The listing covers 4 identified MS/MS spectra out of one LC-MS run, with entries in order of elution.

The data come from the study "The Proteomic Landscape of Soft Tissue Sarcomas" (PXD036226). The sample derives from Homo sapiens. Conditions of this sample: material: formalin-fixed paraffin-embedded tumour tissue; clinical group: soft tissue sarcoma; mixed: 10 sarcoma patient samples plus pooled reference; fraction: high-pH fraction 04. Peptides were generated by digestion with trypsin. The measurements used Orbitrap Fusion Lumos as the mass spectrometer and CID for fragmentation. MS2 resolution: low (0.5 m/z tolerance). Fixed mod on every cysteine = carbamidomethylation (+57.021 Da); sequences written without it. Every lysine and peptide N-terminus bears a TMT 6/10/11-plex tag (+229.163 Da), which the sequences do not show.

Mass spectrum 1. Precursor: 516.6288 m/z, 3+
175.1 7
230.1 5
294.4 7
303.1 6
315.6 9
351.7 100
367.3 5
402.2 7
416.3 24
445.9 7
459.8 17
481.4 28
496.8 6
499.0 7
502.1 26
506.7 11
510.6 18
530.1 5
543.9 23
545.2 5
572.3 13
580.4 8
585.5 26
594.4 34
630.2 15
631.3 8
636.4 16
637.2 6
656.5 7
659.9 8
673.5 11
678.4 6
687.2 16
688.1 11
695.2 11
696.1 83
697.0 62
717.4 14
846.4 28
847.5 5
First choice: KDESPATWR (firm)
PTMs: only the fixed ones; Intensity explained: 54%; Protein's organism: Homo sapiens; Order taken from the database: P5-A6
Peak annotations: y1 175.1; b1++ 294.4; y5++ 315.6; b2++ 351.7; b3++ 416.3; b4++ 459.8; y8++ 481.4; p-H2O+++ 510.6; b6++ 543.9; b7-H2O++ 585.5; b7++ 594.4; y5 630.2; y5 13C 631.3; b8-H2O++ 678.4; b8++ 687.2; y6 717.4; y7 846.4; y7 13C 847.5

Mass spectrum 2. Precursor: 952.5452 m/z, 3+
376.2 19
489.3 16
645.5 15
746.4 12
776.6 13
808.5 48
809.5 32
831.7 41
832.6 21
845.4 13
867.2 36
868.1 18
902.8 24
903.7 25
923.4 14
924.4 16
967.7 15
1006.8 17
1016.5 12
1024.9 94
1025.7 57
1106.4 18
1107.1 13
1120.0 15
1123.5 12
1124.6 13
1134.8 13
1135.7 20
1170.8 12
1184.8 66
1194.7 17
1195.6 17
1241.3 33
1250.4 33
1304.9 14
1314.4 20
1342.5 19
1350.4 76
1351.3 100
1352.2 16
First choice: QMEQVAQFLKAAEDYGVIK (firm)
PTMs: only the fixed ones; Intensity explained: 40%; Protein's organism: Homo sapiens; Order taken from the database: Q1-E3, A6-L9, E13-D14
Peak annotations: y1 376.2; y2 489.3; y4 645.5; b4 746.4; y10++ 776.6; y5 808.5; y5 13C 809.5; b10++ 831.7; b5 845.4; b11++ 867.2; b12++ 902.8; b14++ 1024.9; b15++ 1106.4; y16++ 1120.0; y8 1123.5; b16++ 1134.8; y9 1194.7

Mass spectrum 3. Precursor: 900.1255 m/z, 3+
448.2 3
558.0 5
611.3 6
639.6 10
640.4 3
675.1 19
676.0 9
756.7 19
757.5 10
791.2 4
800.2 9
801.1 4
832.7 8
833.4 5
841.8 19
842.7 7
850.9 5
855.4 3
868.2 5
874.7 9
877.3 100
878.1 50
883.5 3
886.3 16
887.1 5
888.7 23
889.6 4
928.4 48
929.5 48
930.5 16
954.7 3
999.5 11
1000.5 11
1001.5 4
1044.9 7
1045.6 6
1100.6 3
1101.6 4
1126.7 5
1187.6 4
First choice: IPVEADFLYAYSTAPGYYSWR (good)
PTMs: only the fixed ones; Intensity explained: 47%; Protein's organism: Homo sapiens; Order taken from the database: I1-Y9, P15-Y17, S19-R21
Peak annotations: y3 448.2; y4 611.3; b9++ 639.6; b10++ 675.1; b11++ 756.7; b12++ 800.2; b14-H2O++ 877.3; b14++ 886.3; y7 928.4; y8 999.5; y9 1100.6; y10 1187.6

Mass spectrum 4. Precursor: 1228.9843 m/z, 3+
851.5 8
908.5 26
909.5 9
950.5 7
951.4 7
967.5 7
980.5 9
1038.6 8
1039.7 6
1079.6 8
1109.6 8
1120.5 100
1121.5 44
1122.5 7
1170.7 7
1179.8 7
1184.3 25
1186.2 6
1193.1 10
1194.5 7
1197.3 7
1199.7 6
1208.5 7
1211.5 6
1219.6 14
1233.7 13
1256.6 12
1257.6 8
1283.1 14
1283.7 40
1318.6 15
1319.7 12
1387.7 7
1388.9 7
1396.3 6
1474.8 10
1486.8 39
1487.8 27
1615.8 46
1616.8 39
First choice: ALQDPNVAAFMVEPIQGEAGVVVPDPGYLM(ox)GVR (good)
PTMs: oxidation on M30; Intensity explained: 79%; Protein's organism: Homo sapiens; Order taken from the database: A1-V7, P14-A19, G20-V21, P24-D25, P26-R33
Peak annotations: b6-NH3 851.5; y8 908.5; y8 13C 909.5; b7-NH3 950.5; b7 967.5; b8 1038.6; b8 13C 1039.7; b9 1109.6; y10 1120.5; y10 13C 1121.5; b21++ 1184.3; y11 1219.6; b22++ 1233.7; b10 1256.6; b10 13C 1257.6; b23++ 1283.1; y12 1318.6; y12 13C 1319.7; b11 1387.7; b11 13C 1388.9; y14 1474.8; b12 1486.8; b12 13C 1487.8; b13 1615.8; b13 13C 1616.8